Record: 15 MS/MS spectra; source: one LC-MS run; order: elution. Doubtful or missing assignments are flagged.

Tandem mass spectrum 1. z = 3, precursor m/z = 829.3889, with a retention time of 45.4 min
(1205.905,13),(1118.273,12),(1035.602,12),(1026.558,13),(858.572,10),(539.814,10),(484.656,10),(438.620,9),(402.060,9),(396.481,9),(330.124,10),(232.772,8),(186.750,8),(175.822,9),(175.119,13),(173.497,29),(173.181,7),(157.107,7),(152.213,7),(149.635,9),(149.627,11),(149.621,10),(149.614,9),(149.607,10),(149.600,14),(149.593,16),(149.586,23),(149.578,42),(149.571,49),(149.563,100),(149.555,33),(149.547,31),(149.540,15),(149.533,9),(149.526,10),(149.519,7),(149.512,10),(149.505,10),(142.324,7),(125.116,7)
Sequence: unknown

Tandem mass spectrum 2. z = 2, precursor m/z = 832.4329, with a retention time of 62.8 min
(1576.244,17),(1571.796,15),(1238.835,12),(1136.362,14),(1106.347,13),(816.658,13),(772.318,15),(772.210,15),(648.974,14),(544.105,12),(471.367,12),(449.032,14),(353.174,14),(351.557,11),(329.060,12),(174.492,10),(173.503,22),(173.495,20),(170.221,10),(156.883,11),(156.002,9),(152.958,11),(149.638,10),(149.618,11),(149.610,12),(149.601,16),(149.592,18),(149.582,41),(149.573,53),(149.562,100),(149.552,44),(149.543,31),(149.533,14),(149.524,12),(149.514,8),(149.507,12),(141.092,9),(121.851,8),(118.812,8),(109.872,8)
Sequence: no confident match

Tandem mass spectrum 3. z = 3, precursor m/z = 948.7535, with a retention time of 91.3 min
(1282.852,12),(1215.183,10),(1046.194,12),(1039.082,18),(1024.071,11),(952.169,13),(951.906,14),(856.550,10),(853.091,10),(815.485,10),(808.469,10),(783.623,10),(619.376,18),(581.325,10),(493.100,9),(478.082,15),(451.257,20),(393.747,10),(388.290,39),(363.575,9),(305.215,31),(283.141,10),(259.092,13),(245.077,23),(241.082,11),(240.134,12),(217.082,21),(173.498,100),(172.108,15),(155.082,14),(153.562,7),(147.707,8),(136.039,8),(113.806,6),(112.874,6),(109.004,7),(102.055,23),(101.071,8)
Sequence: not identified

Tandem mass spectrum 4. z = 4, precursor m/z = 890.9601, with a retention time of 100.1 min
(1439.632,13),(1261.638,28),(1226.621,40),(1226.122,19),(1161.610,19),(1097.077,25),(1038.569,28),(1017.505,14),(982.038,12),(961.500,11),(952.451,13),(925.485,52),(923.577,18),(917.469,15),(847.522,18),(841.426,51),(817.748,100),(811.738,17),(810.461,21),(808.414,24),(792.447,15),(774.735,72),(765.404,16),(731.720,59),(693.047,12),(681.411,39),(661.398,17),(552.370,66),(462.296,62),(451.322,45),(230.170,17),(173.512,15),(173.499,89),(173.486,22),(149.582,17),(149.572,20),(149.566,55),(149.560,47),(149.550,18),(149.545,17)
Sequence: none found

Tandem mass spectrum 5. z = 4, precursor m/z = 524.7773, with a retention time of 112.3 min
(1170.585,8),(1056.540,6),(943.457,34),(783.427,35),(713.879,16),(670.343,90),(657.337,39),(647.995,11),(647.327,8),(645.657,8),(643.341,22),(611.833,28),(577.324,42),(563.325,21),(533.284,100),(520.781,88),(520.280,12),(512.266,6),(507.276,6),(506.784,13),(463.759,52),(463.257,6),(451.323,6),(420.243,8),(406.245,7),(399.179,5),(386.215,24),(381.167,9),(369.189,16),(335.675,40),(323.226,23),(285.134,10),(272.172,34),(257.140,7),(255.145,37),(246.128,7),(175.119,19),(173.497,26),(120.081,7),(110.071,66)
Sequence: no reliable match

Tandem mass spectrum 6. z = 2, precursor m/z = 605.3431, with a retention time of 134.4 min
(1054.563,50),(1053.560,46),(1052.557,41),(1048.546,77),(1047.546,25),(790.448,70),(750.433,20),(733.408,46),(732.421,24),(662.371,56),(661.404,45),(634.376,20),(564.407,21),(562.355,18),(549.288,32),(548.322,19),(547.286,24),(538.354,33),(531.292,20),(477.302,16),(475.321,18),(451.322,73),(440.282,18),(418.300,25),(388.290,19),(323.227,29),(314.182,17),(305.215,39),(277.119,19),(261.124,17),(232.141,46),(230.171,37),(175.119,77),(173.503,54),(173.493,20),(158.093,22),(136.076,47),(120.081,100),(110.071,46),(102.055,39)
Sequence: [+304.2071]-DEIPYLR [70%]
Marked peaks:
(1054.563,50) <none>,(1053.560,46) <none>,(1052.557,41) <none>,(1048.546,77) <none>,(1047.546,25) <none>,(790.448,70) <y6>,(750.433,20) <none>,(733.408,46) <none>,(732.421,24) <none>,(662.371,56) <b3>,(661.404,45) <y5>,(634.376,20) <a3>,(564.407,21) <none>,(562.355,18) <none>,(549.288,32) <b2>,(548.322,19) <y4>,(547.286,24) <none>,(538.354,33) <none>,(531.292,20) <y4-17>,(477.302,16) <none>,(475.321,18) <none>,(451.322,73) <none>,(440.282,18) <none>,(418.300,25) <none>,(388.290,19) <none>,(323.227,29) <none>,(314.182,17) <none>,(305.215,39) <whole tag>,(277.119,19) <none>,(261.124,17) <none>,(232.141,46) <none>,(230.171,37) <none>,(175.119,77) <y1>,(173.503,54) <none>,(173.493,20) <none>,(158.093,22) <y1-17>,(136.076,47) <imm(Y)>,(120.081,100) <none>,(110.071,46) <none>,(102.055,39) <imm(E)>

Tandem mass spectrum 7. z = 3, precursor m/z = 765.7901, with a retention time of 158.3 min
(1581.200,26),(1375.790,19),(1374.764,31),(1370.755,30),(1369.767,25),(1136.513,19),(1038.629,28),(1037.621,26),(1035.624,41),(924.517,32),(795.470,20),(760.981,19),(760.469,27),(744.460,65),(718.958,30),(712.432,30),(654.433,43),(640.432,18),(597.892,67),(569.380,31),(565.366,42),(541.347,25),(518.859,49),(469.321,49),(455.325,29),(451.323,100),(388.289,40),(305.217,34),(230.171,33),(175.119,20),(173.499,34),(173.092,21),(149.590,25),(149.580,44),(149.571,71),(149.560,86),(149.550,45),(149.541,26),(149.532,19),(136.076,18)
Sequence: unassigned

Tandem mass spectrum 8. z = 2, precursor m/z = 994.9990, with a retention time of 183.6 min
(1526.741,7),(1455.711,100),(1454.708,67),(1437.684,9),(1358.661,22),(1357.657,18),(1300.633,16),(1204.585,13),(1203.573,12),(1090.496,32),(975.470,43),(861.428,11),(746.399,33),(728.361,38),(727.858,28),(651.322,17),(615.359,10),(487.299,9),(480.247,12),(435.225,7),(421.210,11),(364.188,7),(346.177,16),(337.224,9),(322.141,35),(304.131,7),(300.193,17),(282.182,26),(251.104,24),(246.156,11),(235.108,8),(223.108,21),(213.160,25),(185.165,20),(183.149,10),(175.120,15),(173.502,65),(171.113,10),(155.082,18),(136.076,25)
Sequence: unidentified

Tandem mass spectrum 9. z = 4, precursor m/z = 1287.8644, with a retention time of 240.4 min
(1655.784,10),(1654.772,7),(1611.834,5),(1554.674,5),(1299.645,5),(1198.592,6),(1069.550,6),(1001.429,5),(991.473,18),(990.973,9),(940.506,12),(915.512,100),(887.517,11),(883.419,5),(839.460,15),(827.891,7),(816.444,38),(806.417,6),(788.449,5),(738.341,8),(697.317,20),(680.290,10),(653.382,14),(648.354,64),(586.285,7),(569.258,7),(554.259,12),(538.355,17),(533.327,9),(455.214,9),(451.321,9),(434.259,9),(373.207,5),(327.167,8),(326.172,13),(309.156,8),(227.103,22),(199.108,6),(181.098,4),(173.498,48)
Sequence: no peptide assigned

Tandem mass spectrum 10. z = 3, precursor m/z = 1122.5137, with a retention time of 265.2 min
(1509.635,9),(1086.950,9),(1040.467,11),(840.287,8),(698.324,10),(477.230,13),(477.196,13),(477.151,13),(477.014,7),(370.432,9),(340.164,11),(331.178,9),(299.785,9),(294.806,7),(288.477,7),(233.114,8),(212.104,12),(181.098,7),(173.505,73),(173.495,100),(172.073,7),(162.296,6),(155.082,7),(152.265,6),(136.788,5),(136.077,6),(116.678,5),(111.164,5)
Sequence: unassigned

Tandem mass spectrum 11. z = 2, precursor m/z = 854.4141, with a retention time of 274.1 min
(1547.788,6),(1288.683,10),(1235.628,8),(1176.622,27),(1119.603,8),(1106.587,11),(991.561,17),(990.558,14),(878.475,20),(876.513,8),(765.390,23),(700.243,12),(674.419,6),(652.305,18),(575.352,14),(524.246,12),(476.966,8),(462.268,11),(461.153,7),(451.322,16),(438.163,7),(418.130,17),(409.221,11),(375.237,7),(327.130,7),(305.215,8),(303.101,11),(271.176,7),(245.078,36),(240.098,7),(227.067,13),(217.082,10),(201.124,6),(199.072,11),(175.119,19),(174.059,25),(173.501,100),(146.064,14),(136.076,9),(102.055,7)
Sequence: [+42.0106]-MEAVTFGDVAVHFSR [40%]
Marked peaks:
(1547.788,6) <none>,(1288.683,10) <none>,(1235.628,8) <y11>,(1176.622,27) <none>,(1119.603,8) <none>,(1106.587,11) <none>,(991.561,17) <none>,(990.558,14) <none>,(878.475,20) <none>,(876.513,8) <none>,(765.390,23) <none>,(700.243,12) <none>,(674.419,6) <none>,(652.305,18) <none>,(575.352,14) <none>,(524.246,12) <none>,(476.966,8) <none>,(462.268,11) <none>,(461.153,7) <none>,(451.322,16) <none>,(438.163,7) <none>,(418.130,17) <none>,(409.221,11) <y3>,(375.237,7) <none>,(327.130,7) <none>,(305.215,8) <none>,(303.101,11) <b2>,(271.176,7) <none>,(245.078,36) <none>,(240.098,7) <none>,(227.067,13) <none>,(217.082,10) <none>,(201.124,6) <none>,(199.072,11) <none>,(175.119,19) <y1>,(174.059,25) <b1>,(173.501,100) <none>,(146.064,14) <a1>,(136.076,9) <none>,(102.055,7) <imm(E)>

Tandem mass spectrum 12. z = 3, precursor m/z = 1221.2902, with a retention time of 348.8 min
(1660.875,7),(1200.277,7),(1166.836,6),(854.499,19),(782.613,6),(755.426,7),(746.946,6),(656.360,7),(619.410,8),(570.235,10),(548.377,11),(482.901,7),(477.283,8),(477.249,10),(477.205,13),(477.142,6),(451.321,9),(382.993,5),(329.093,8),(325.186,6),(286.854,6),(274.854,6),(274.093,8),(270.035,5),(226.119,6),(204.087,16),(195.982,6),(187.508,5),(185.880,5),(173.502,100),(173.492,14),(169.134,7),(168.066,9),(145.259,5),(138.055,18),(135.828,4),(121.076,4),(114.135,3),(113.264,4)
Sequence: no reliable match

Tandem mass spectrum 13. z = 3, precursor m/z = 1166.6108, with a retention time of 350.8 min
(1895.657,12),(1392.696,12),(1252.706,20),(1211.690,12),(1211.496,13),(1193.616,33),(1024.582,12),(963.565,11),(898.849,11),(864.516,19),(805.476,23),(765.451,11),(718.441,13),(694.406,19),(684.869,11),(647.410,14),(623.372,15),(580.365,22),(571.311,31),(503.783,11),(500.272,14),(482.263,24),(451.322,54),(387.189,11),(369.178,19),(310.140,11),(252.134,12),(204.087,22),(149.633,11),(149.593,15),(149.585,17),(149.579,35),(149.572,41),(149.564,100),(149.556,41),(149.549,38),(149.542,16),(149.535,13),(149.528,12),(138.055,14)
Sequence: no peptide assigned

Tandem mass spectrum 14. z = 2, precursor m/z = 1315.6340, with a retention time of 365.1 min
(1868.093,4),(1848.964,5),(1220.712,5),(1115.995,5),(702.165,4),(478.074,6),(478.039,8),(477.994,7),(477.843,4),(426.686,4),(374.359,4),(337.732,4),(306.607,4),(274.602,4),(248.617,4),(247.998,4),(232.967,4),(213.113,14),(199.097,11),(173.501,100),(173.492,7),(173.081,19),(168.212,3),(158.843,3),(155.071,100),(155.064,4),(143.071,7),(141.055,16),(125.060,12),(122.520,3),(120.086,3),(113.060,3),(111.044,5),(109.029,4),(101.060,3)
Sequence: unidentified

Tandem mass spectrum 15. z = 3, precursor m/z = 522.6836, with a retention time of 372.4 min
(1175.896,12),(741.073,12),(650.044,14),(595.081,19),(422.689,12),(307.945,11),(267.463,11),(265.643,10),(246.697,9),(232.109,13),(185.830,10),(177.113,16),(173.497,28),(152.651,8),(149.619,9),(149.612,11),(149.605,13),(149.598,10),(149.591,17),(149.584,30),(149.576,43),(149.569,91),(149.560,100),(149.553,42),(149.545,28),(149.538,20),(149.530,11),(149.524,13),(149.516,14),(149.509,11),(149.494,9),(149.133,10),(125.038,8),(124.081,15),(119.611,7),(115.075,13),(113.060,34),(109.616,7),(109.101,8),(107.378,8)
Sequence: unassigned

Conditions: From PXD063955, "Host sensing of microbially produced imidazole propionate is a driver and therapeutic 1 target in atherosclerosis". Sample source (organism): Mus musculus. The sample was digested using trypsin. The spectra come from Orbitrap Fusion, and fragmentation was by HCD.